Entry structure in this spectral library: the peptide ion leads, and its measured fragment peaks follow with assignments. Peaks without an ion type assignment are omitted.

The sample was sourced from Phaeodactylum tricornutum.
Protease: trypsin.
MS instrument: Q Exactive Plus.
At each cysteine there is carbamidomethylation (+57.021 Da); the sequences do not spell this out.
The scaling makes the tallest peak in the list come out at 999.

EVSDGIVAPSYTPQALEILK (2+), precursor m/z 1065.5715
147.113 : 53 y1
169.097 : 36 int AP
171.112 : 96 int GI
187.107 : 30 int VS
201.123 : 113 a2
203.066 : 42 int SD
211.107 : 46 b2-H2O
213.159 : 21 int IV
226.117 : 58 int PQ
229.118 : 79 b2
243.132 : 24 int LE
260.087 : 206 int SDG
260.195 : 34 y2
270.180 : 78 int GIV
286.139 : 111 int DGI
297.154 : 47 int PQA
298.136 : 56 b3-H2O
327.164 : 106 int TPQ
341.216 : 32 int GIVA
359.153 : 42 int VSDG
373.171 : 172 int SDGI
373.279 : 33 y3
385.207 : 45 int DGIV
410.241 : 71 int PQAL
413.163 : 72 b4-H2O
449.200 : 62 int PSYT
470.186 : 201 b5-H2O
488.198 : 143 b5
502.322 : 47 y4
539.282 : 150 int PQALE
573.287 : 178 a6
583.269 : 177 b6-H2O
601.282 : 215 b6
615.407 : 70 y5
652.367 : 109 int PQALEI
682.340 : 48 b7-H2O
686.441 : 76 y6
700.357 : 59 b7
771.385 : 50 b8
911.557 : 426 y8
1012.600 : 93 y9
1175.660 : 54 y10
1262.702 : 56 y11
1341.747 : 55 y12-H2O
1342.732 : 37 y12-NH3
1359.751 : 999 y12
1430.787 : 432 y13
1529.850 : 266 y14
Assignment confidence: secure